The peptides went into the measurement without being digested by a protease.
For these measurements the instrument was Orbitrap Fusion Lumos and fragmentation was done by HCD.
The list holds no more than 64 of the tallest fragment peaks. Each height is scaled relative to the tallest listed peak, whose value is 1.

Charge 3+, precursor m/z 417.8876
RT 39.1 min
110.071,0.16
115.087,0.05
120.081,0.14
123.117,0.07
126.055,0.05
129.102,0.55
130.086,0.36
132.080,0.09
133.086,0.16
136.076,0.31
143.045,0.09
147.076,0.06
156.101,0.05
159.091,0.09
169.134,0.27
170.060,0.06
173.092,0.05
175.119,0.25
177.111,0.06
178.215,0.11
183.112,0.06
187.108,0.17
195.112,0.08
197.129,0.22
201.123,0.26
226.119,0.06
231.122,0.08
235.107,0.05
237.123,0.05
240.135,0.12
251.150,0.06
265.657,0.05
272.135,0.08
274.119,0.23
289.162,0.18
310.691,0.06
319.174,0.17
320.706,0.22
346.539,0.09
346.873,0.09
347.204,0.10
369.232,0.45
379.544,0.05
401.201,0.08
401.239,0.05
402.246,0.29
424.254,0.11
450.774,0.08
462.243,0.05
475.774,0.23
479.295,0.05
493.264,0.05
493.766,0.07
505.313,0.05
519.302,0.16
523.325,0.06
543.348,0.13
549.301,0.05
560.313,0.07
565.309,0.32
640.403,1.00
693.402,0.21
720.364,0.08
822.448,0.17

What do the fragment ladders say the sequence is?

Precursor m/z 417.8876, charge 3+, neutral mass 1250.641 Da.

y fragments, read from the C-terminus, starting with one water and one proton (19.018):
y1 175.119: +156.101 = R
y2 289.162: +114.043 = N
y3 402.246: +113.084 = L/I
y4 565.309: +163.063 = Y
y5 693.402: +128.093 = K
y6 822.448: +129.046 = E
Delta (MH+ - last y): 429.20 = a stretch that the mass alone does not identify

So far the sequence reads <429.20>EKYLNR, with masses in place of the unread parts. Each L may be isoleucine.

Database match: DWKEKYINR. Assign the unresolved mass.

429.20 = DWK (calculated 429.201)
Its calculated mass is 1250.641 Da, and the precursor gives 1250.641.

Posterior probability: 0.99
Explained peaks:
- y1, 175.12
- y2, 289.16
- y3, 402.25
- y4, 565.31
- y5, 693.40
- y5^2+, 347.20
- y6, 822.45
- y7^2+, 475.77
- y8^3+, 379.54
- y2-17, 272.14
- a2, 274.12
- KEKY internal, 549.30
- imm. Y, 136.08
- imm. W, 159.09